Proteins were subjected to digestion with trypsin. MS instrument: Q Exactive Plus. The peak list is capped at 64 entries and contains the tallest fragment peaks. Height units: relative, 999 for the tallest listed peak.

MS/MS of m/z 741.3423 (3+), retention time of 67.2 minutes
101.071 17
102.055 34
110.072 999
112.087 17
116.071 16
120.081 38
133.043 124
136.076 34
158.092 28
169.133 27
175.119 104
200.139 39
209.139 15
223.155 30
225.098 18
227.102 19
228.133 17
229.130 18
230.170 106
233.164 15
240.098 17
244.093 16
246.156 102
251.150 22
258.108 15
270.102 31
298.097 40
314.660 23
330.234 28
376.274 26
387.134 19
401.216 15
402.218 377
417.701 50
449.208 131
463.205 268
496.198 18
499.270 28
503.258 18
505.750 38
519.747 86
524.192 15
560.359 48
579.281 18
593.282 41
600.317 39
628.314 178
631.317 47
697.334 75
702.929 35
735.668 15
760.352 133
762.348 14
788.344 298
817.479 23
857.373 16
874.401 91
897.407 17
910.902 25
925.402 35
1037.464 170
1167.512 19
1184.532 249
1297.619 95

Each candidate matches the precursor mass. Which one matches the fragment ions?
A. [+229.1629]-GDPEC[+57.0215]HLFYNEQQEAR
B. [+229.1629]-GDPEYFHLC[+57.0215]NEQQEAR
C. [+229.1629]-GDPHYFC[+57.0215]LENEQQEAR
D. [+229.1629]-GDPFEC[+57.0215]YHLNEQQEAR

A = [+229.1629]-GDPEC[+57.0215]HLFYNEQQEAR. Matched b and y ions: 18 for A, 10 for B, 9 for C and 9 for D.

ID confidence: very high
Marked peaks:
immonium H	110.072
b2	402.218
b5	788.344
b6^2	463.205
y9	1184.532
b4	628.314
y8	1037.464
y6	760.352
immonium C(cam)	133.043
cleaved tag	230.170
y1	175.119
y2	246.156
y10	1297.619
y7	874.401
b7^2	519.747
y5	631.317
b8^2	593.282
internal C[+57.0215]H	298.097
a4	600.317
immonium F	120.081
b6	925.402
immonium Y	136.076
immonium E	102.055
internal C[+57.0215]H-CO	270.102
internal HL-CO	223.155
y1-NH3	158.092
b3	499.270
y14^2	910.902
internal HL	251.150
internal PEC[+57.0215]	387.134
internal PE	227.102
y9-NH3	1167.512
y2-NH3	229.130
y4	503.258
internal EQ-H2O	240.098
a6	897.407
immonium Q	101.071
immonium R-NH3	112.087
internal NE	244.093
y7-NH3	857.373
internal PEC[+57.0215]H	524.192
internal EQ	258.108
precursor-NH3^3	735.668